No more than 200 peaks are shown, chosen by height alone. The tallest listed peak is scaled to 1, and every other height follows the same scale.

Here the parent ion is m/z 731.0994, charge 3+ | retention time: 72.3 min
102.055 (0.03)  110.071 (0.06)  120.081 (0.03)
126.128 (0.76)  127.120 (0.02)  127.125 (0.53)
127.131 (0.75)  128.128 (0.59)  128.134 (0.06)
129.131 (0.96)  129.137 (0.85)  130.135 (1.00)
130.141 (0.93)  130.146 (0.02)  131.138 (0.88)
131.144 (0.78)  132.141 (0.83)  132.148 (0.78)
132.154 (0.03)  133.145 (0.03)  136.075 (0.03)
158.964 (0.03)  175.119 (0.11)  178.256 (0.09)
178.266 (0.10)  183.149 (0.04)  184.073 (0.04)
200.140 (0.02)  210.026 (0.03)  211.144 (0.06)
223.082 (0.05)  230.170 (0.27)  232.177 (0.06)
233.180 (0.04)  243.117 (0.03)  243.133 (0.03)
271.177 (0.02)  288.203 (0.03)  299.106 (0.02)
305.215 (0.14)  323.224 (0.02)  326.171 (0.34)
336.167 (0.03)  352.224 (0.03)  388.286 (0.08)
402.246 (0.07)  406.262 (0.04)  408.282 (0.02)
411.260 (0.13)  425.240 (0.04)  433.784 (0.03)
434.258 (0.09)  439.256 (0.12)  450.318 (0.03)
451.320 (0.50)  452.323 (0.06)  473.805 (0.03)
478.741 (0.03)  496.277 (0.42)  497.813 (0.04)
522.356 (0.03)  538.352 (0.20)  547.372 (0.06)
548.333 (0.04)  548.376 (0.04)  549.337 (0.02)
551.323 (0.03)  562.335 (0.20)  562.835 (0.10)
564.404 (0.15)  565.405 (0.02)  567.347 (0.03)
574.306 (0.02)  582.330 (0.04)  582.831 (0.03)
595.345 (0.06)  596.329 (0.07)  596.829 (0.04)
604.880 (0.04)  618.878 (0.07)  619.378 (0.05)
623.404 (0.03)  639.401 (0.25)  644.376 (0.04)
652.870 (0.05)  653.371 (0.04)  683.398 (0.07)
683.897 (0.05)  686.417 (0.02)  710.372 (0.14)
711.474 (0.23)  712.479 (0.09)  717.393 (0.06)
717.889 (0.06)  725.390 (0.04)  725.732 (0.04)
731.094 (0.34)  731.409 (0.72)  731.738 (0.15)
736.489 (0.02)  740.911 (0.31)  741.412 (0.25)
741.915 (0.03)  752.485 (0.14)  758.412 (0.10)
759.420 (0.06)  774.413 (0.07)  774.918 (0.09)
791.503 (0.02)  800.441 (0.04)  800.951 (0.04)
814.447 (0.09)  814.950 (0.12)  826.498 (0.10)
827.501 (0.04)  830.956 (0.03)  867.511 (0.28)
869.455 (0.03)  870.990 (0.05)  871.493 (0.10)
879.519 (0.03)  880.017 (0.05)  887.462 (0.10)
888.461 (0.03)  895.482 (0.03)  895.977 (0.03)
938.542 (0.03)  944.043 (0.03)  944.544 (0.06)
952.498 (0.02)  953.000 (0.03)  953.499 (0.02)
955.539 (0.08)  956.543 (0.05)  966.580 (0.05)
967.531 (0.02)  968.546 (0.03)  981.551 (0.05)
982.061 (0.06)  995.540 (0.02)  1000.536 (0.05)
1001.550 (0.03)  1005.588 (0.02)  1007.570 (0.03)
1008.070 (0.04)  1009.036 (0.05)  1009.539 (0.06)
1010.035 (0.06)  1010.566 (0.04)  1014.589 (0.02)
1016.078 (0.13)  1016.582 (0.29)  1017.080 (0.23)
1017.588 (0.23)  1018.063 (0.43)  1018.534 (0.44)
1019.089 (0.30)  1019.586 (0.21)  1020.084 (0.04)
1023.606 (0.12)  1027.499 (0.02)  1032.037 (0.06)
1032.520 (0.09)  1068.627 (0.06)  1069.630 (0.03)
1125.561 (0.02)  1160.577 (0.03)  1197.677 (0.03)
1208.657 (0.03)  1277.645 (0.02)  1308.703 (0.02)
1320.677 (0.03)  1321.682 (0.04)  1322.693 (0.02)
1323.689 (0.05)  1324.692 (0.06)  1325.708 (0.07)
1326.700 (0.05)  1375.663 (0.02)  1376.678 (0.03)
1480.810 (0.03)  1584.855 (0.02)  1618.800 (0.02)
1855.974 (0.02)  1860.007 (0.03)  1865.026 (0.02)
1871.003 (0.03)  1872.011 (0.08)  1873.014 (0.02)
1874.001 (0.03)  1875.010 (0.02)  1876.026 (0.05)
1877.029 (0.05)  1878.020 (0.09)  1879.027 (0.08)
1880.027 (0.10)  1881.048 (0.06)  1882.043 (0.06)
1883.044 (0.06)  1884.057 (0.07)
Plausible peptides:
- [TMTpro]-EK[TMTpro]QELEDFLK[TMTpro] (confident)
Modified residues: a TMTpro tag on the N-terminus, a TMTpro tag on K2 and a TMTpro tag on K10 | Intensity explained: 56% | Bond coverage: 9 of 9 | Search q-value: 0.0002 | Protein: Rab GTPase-binding effector protein 1 (Rabep1, O35551) | Location: 577-586 | Residues the ladder does not order: none
Peak labels: [(451.320, "y1 +K[TMTpro]"), (564.404, "y2 +L"), (711.474, "y3 +F"), (826.498, "y4 +D"), (955.539, "y5 +E"), (1068.627, "y6 +L"), (1197.677, "y7 +E"), (879.519, "y9^2 +K[TMTpro]Q"), (434.258, "b1 +[TMTpro]-E"), (433.784, "b2^2 +K[TMTpro]"), (497.813, "b3^2 +Q"), (562.335, "b4^2 +E"), (618.878, "b5^2 +L"), (683.398, "b6^2 +E"), (1480.810, "b7 +D"), (740.911, "b7^2"), (814.447, "b8^2 +F"), (870.990, "b9^2 +L"), (1308.703, "y8-NH3"), (406.262, "a1"), (731.094, "parent^3"), (102.055, "imm. E"), (120.081, "imm. F"), (305.215, "whole tag"), (126.128, "reporter"), (127.120, "reporter"), (127.125, "reporter"), (127.131, "reporter"), (128.128, "reporter"), (128.134, "reporter"), (129.131, "reporter"), (129.137, "reporter"), (130.135, "reporter"), (130.141, "reporter"), (130.146, "reporter"), (131.138, "reporter"), (131.144, "reporter"), (132.141, "reporter"), (132.148, "reporter"), (132.154, "reporter"), (133.145, "reporter"), (452.323, "y1 13C"), (562.835, "b4^2 13C"), (565.405, "y2 13C"), (619.378, "b5^2 13C"), (683.897, "b6^2 13C"), (712.479, "y3 13C"), (741.412, "b7^2 13C"), (741.915, "b7^2 13C2"), (814.950, "b8^2 13C"), (827.501, "y4 13C"), (871.493, "b9^2 13C"), (880.017, "y9^2 13C"), (956.543, "y5 13C"), (1069.630, "y6 13C")]
Probably co-isolated: [TMTpro]-RLELGTGC[Carbamidomethyl]LENLENLR (3+), giving y1 175.119, y2 288.203, y3 402.246, y5 644.376, y6 758.412, y7 887.462, y9 1160.577, y12 1375.663

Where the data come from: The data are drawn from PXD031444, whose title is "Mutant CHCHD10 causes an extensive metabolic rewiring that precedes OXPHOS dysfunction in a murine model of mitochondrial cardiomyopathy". The analysed material came from Mus musculus. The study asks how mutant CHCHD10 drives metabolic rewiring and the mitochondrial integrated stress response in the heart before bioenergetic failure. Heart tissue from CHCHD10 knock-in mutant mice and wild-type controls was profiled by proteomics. Sample details: material: heart. enzyme=trypsin. For these measurements the instrument was Orbitrap Fusion Lumos and fragmentation was done by HCD.